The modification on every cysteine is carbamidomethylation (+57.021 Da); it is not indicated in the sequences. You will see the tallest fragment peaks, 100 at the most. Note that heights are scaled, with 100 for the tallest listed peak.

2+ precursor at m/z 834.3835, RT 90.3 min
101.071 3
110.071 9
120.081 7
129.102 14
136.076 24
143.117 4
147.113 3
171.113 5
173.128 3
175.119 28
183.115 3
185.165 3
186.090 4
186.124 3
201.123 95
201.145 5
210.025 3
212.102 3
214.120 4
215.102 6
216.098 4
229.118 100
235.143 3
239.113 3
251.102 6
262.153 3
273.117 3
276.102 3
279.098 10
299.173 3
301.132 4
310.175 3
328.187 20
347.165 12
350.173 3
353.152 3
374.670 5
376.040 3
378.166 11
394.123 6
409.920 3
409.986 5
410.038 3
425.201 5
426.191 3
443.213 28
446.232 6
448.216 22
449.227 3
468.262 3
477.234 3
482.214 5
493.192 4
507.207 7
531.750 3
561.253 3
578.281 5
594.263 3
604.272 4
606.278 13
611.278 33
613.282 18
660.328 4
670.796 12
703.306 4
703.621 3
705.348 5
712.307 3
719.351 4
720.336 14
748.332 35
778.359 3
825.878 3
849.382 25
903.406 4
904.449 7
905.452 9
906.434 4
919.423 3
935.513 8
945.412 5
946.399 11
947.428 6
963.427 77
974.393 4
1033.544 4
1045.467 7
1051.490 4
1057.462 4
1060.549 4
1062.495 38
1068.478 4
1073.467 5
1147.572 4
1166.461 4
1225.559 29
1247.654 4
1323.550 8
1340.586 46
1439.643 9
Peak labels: 110.071 [imm. H], 136.076 [imm. Y], 175.119 [y1], 186.124 [internal VN-28], 201.123 [a2], 214.120 [internal VN], 215.102 [internal VD], 216.098 [internal NT], 229.118 [b2], 239.113 [internal TH], 251.102 [internal DY-28], 273.117 [y2-17], 279.098 [internal DY], 310.175 [b3-18], 328.187 [b3], 347.165 [y3], 378.166 [internal VDY], 425.201 [y7^2], 443.213 [b4], 448.216 [y4], 477.234 [internal VDYV], 482.214 [y8^2], 531.750 [y9^2], 578.281 [a5], 604.272 [y10-18^2], 606.278 [b5], 611.278 [y5], 613.282 [y10^2], 670.796 [y11^2], 705.348 [b6], 720.336 [y12^2], 748.332 [y6], 825.878 [p-17^2], 849.382 [y7], 903.406 [b8-17], 945.412 [y8-18], 946.399 [y8-17], 963.427 [y8], 1045.467 [y9-17], 1062.495 [y9], 1225.559 [y10], 1323.550 [y11-17], 1340.586 [y11], 1439.643 [y12]
Proposed sequence: DLVDYVNTHYTGDR
Certainty: almost certain
Modified residues: none
Formula: C72H106N20O26
Monoisotopic mass: 1666.7587 Da
Precursor error: -3.8 ppm
Explained intensity: 77%
Backbone bonds with an ion: 11 of 13
Source protein: Mitochondrial-processing peptidase subunit beta (DPMN_120797, A0A9D4JT09)
Protein positions: 216-229
Termini: one end was not made by the enzyme
Stretches of unproven order: D1-L2, G12-D13

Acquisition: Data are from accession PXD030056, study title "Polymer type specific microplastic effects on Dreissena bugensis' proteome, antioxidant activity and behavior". Species of origin: Dreissena rostriformis bugensis. The sample: material: digestive gland. Digested with trypsin. For these measurements the instrument was Q Exactive HF-X.